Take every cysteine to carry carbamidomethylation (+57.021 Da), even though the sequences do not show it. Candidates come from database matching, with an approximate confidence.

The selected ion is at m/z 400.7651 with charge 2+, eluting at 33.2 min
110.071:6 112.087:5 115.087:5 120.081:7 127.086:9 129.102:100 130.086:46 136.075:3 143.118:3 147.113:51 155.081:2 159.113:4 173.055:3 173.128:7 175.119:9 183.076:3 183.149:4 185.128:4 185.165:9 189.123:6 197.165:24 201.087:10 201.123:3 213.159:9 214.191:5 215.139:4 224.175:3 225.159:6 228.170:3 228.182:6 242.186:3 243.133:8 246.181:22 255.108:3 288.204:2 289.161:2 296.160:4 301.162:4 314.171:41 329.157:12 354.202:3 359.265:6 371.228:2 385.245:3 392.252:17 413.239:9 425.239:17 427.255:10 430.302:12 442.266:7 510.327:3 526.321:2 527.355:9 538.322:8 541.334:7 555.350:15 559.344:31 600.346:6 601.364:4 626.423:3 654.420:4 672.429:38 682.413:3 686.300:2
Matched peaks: 147.11 -> y1 +K; 246.18 -> y2 +V; 359.27 -> y3 +L; 430.30 -> y4 +A; 559.34 -> y5 +E; 672.43 -> y6 +I; 242.19 -> b2 +KI; 371.23 -> b3 +E; 442.27 -> b4 +A; 555.35 -> b5 +L; 654.42 -> b6 +V; 129.10 -> y1-H2O; 130.09 -> y1-NH3; 228.17 -> y2-H2O; 541.33 -> y5-H2O; 224.18 -> b2-H2O; 225.16 -> b2-NH3; 354.20 -> b3-NH3; 425.24 -> b4-NH3; 538.32 -> b5-NH3; 214.19 -> a2; 527.36 -> a5; 626.42 -> a6; 392.25 -> precursor-NH3 2+; 183.08 -> internal EA-H2O; 185.13 -> internal AL; 185.17 -> internal LV-CO; 201.09 -> internal EA; 213.16 -> internal LV; 215.14 -> internal IE-CO; 243.13 -> internal IE; 296.16 -> internal IEA-H2O; 314.17 -> internal IEA; 413.24 -> internal EALV; 427.26 -> internal IEAL
Candidate sequences: {"KIEALVK": "99%"}
Precursor error: -1.4 ppm | Backbone bonds with an ion: 6 of 6 | Observed mass: 799.516 Da | Order taken from the database: none

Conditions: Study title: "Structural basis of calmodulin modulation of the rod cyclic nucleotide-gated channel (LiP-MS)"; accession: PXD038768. Taxon: Bos taurus. Recorded for this sample: material: rod outer segment membranes. The proteins were cleaved with trypsin. Instrument: Orbitrap Exploris 480, HCD.